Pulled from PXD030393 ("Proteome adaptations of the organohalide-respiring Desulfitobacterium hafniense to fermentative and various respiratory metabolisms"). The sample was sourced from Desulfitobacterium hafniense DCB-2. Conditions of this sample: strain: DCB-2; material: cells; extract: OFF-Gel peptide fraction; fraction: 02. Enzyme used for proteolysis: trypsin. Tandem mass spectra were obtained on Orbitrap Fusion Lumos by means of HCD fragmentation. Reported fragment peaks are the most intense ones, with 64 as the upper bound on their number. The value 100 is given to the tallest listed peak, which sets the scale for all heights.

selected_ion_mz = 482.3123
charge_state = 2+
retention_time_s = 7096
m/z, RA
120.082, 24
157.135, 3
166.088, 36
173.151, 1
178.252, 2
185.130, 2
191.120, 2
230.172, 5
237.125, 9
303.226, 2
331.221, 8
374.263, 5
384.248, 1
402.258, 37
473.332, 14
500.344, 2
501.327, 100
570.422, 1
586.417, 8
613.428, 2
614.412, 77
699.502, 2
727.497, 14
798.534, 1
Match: [+229.1629]-TAVILAF
Posterior probability: 0.99
Modified residues: a TMT 6/10/11-plex tag on the N-terminus | Molecular formula: C44[13C]4H79N8[15N]O11 | Calculated mass: 962.6004 Da | Explained intensity: 97% | Backbone bonds with an ion: 6 of 6 | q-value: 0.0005 | Protein: [methyl-Co(III) glycine betaine-specific corrinoid protein]--tetrahydrofolate methyltransferase (mtgA, Q24SP6) | Protein's organism: Desulfitobacterium hafniense | Specificity: one end was not made by the enzyme
Fragment matches:
Imm-F 120.082
int. LA-CO 157.135
y1 166.088
int. LA 185.130
whole tag 230.172
y2 237.125
a1 303.226
b1 331.221
a2 374.263
b2-H2O 384.248
b2 402.258
a3 473.332
b3 501.327
a4 586.417
b4 614.412
a5 699.502
b5 727.497
b6 798.534